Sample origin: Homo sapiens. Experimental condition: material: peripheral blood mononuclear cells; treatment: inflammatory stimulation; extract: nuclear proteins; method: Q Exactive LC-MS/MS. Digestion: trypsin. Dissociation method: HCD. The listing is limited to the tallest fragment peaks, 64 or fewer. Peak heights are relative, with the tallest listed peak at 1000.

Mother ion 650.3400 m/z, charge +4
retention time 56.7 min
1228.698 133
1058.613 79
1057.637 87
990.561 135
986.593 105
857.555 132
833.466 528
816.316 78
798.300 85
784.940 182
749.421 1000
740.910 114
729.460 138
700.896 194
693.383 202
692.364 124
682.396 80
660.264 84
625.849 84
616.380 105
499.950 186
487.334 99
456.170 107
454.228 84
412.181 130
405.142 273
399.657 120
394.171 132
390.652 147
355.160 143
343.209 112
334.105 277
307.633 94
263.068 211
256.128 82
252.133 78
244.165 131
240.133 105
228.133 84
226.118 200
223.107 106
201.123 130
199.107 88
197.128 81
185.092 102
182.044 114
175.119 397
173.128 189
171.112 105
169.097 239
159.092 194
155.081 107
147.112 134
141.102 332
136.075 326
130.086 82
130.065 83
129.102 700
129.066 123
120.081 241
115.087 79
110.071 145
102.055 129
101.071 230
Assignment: DM[+15.9949]AAPGTSSVPAPTAGNAEKLEIAKR
Certainty: 0.90
Intensity explained: 44%
Bonds covered: 16 of 25
Taxon: Homo sapiens
Observed mass: 2597.331 Da
Order not fixed by the main ion series: D1-M2, P5-T7, S8-V10, T14-A15, G16-N17, I23-K25
What each peak is:
* 175.12 = y1
* 487.33 = y4
* 616.38 = y5
* 729.46 = y6
* 857.56 = y7
* 986.59 = y8
* 1057.64 = y9
* 1228.70 = y11
* 700.90 = y13^2
* 749.42 = y14^2
* 499.95 = y14^3
* 784.94 = y15^2
* 833.47 = y16^2
* 263.07 = b2
* 334.11 = b3
* 405.14 = b4
* 660.26 = b7
* 740.91 = y14-17^2
* 816.32 = b9-18
* 226.12 = internal-APG
* 240.13 = internal-AAP
* 256.13 = internal-PGT
* 102.06 = Imm-E